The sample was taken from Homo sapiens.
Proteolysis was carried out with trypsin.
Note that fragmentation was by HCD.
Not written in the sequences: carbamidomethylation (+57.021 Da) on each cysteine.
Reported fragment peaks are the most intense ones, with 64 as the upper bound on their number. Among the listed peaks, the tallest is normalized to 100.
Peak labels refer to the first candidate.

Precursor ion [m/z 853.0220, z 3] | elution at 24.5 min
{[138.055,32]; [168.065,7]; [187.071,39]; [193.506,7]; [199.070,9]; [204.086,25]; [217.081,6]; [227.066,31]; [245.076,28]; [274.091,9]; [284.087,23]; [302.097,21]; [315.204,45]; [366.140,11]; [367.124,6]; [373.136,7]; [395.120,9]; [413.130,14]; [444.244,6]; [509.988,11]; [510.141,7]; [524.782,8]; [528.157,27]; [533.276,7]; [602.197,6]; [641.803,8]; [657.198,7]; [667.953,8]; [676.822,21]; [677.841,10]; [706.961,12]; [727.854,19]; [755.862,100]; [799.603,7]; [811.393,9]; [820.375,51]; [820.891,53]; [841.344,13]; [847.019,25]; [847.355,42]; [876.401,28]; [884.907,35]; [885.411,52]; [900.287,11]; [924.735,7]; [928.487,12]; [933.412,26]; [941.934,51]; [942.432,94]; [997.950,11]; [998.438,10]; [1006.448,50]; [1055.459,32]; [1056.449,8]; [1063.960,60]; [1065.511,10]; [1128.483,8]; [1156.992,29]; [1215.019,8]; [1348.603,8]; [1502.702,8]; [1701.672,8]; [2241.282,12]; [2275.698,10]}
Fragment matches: 755.862 -> y15++ | 942.432 -> y18++ 13C | 1063.960 -> y20++ | 885.411 -> y17++ 13C | 941.934 -> y18++ | 1006.448 -> y19++ | 315.204 -> y3+ | 847.355 -> p-NH3+++ | 187.071 -> int GE | 884.907 -> y17++ | 1055.459 -> y20-NH3++ | 227.066 -> b2-H2O+ | 1156.992 -> y22++ | 876.401 -> y17-NH3++ | 245.076 -> b2+ | 528.157 -> b5-H2O+ | 933.412 -> y18-NH3++ | 847.019 -> p-H2O+++ | 284.087 -> b3-H2O+ | 302.097 -> b3+ | 676.822 -> y13++ | 413.130 -> b4-H2O+ | 928.487 -> y9+ | 900.287 -> b8-H2O+ | 1128.483 -> y21++ | 533.276 -> y10++ | 657.198 -> b6-H2O+ | 373.136 -> int ENE | 444.244 -> y4+ | 217.081 -> a2+
Top candidate: EDGEDENEEGTASEHGGQNKEPAK
Probability correct: 99%
Mods: none; Chemical formula: C100H153N31O48; Intensity explained: 68%; Cleavages seen: 12 of 23; Species: Homo sapiens; Measured neutral mass: 2556.044 Da; Order not fixed by the main ion series: E1-D2, G10-T11, A12-E14, G16-K20, P22-K24